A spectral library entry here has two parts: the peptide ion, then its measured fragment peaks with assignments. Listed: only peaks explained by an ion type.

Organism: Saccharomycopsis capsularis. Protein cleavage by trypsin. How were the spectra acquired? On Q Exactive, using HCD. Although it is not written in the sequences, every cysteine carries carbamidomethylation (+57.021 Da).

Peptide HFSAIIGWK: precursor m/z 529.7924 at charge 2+
110.071: 1.00 (imm H)
120.080: 0.39 (imm F)
129.102: 0.25 (y(1)-H2O)
130.085: 0.24 (y(1)-NH3)
147.112: 0.28 (y(1))
159.091: 0.42 (imm W)
216.112: 0.04 (int(GW-CO))
244.106: 0.05 (int(GW))
257.138: 0.39 (a(2))
272.158: 0.06 (int(SAI))
285.132: 0.38 (b(2))
333.189: 0.12 (y(2))
390.211: 0.21 (y(3))
443.199: 0.09 (b(4))
503.291: 0.08 (y(4))
520.784: 0.05 (prec-H2O++)
556.284: 0.08 (b(5))
726.386: 0.07 (b(7))
774.439: 0.12 (y(7))
921.508: 0.07 (y(8))
ID confidence: very strong

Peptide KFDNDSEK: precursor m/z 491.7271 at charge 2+
102.055: 0.06 (imm E)
120.080: 0.15 (imm F)
129.102: 1.00 (y(1)-H2O)
130.086: 0.27 (y(1)-NH3)
147.112: 0.32 (y(1))
258.146: 0.07 (y(2)-H2O)
363.186: 0.17 (y(3))
478.216: 0.04 (y(4))
483.213: 0.09 (prec-NH3++)
592.256: 0.12 (y(5))
620.265: 0.05 (b(5))
836.333: 0.06 (b(7))
854.352: 0.33 (y(7))
ID confidence: very strong

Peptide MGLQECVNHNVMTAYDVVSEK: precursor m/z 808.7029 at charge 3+
101.071: 0.32 (imm Q)
104.053: 0.81 (imm M)
110.071: 0.45 (imm H)
129.102: 0.36 (y(1)-H2O)
130.086: 0.27 (y(1)-NH3)
136.075: 0.26 (imm Y)
147.113: 0.46 (y(1))
189.069: 1.00 (b(2))
242.150: 0.18 (int(LQ))
252.108: 0.16 (int(NH))
258.107: 0.14 (int(QE))
258.145: 0.16 (y(2)-H2O)
299.170: 0.12 (int(GLQ))
302.153: 0.37 (b(3))
363.186: 0.51 (y(3))
430.210: 0.14 (b(4))
462.256: 0.27 (y(4))
561.322: 0.22 (y(5))
592.251: 0.13 (b(10)++)
641.783: 0.12 (b(11)++)
676.349: 0.20 (y(6))
839.416: 0.23 (y(7))
910.447: 0.18 (y(8))
997.942: 0.13 (y(17)++)
1011.490: 0.28 (y(9))
1053.467: 0.18 (y(18)-NH3++)
1142.536: 0.22 (y(10))
ID confidence: very strong

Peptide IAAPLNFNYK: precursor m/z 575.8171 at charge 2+
120.080: 0.35 (imm F)
129.102: 0.32 (y(1)-H2O)
130.085: 0.17 (y(1)-NH3)
136.075: 0.67 (imm Y)
141.101: 0.12 (int(AP-CO))
147.112: 0.26 (y(1))
157.133: 0.55 (a(2))
169.096: 0.11 (int(AP))
183.148: 0.28 (int(PL-CO))
185.127: 1.00 (b(2))
211.143: 0.16 (int(PL))
262.117: 0.11 (int(NF))
310.173: 0.10 (y(2))
325.185: 0.17 (int(PLN))
448.234: 0.32 (y(7)++)
571.283: 0.10 (y(4))
685.326: 0.23 (y(5))
798.411: 0.15 (y(6))
895.461: 0.26 (y(7))
966.499: 0.09 (y(8))
ID confidence: very strong

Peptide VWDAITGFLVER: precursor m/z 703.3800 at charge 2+
102.055: 0.11 (imm E)
120.081: 1.00 (imm F)
158.092: 0.09 (y(1)-NH3)
159.091: 0.30 (imm W)
175.118: 0.49 (y(1))
258.160: 0.45 (a(2))
286.154: 0.38 (b(2))
302.112: 0.24 (int(WD))
304.161: 0.12 (y(2))
373.150: 0.22 (int(WDA))
401.181: 0.51 (b(3))
403.227: 0.09 (y(3))
472.219: 0.28 (b(4))
720.399: 0.50 (y(6))
821.446: 0.88 (y(7))
934.531: 0.33 (y(8))
1005.572: 0.30 (y(9))
1120.599: 0.68 (y(10))
ID confidence: very strong

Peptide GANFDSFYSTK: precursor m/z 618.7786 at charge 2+
101.071: 0.57 (a(2))
120.081: 1.00 (imm F)
129.066: 0.48 (b(2))
129.102: 0.73 (y(1)-H2O)
130.086: 0.35 (y(1)-NH3)
136.075: 0.60 (imm Y)
147.112: 0.44 (y(1))
207.112: 0.21 (int(SF-CO))
234.123: 0.37 (int(NF-CO))
235.106: 0.24 (int(SF))
243.110: 0.31 (b(3))
248.160: 0.22 (y(2))
262.118: 0.10 (int(NF))
335.192: 0.35 (y(3))
498.254: 0.23 (y(4))
645.320: 0.15 (y(5))
732.348: 0.32 (y(6))
847.380: 0.41 (y(7))
ID confidence: very strong